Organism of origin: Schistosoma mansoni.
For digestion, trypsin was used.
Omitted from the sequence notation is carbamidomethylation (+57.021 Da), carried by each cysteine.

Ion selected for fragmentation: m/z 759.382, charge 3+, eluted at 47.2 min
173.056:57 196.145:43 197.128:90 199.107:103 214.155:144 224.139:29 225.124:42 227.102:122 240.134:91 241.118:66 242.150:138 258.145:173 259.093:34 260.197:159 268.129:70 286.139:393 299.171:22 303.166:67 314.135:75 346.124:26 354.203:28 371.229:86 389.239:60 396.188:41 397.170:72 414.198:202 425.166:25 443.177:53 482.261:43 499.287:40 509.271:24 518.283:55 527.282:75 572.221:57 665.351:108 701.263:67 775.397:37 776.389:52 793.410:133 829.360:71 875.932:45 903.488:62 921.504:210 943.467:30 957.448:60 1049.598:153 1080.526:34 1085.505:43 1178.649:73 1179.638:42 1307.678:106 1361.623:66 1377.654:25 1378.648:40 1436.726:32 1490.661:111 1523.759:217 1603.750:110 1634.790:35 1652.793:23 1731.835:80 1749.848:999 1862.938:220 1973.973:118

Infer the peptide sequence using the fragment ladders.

The 3+ precursor at m/z 759.382 corresponds to a neutral mass of 2275.124 Da.

For the y series, read from the C-terminus and start from water plus a proton (19.018):
y2 260.197: +241.179 = tentatively K + L/I, order unknown
y3 389.239: +129.042 = E
y4 518.283: +129.044 = E
y5 665.351: +147.068 = F
y6 793.410: +128.059 = Q
y7 921.504: +128.094 = K
y8 1049.598: +128.094 = K
y9 1178.649: +129.051 = E
y10 1307.678: +129.029 = E
y11 1436.726: +129.048 = E
y12 1523.759: +87.033 = S
y13 1652.793: +129.034 = E
y14 1749.848: +97.055 = P
y15 1862.938: +113.090 = L/I
From the last y ion up to MH+: 413.19 = a gap of unknown composition

b ions: N-terminus first, starting mass one proton (1.007):
b2 173.056: +172.049 = tentatively D + G, order unknown
b3 286.139: +113.083 = L/I
b4 414.198: +128.059 = Q
b5 527.282: +113.084 = L/I

Reading, N- to C-terminus: <172.049>LQLPESEEEKKQFEE<241.179> (unresolved stretches are given as masses). Read L as L or I.

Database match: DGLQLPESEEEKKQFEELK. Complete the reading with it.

172.049 = DG (calculated 172.048)
241.179 = LK (calculated 241.179)
Peptide mass: 2275.122 Da (calculated).

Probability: 0.99
Interpreted peaks:
260.197,y2
389.239,y3
518.283,y4
665.351,y5
793.410,y6
921.504,y7
1049.598,y8
1178.649,y9
1307.678,y10
1436.726,y11
1523.759,y12
1652.793,y13
1749.848,y14
1862.938,y15
173.056,b2
286.139,b3
414.198,b4
527.282,b5
371.229,y3-H2O
775.397,y6-H2O
776.389,y6-NH3
903.488,y7-H2O
1634.790,y13-H2O
1731.835,y14-H2O
1973.973,y16-NH3
268.129,b3-H2O
396.188,b4-H2O
397.170,b4-NH3
509.271,b5-H2O
258.145,a3
499.287,a5
199.107,int PE-CO
214.155,int LQ-CO
227.102,int PE
242.150,int LQ
259.093,int EE
299.171,int GLQ
314.135,int PES
346.124,int ESE
443.177,int PESE
572.221,int PESEE
701.263,int PESEEE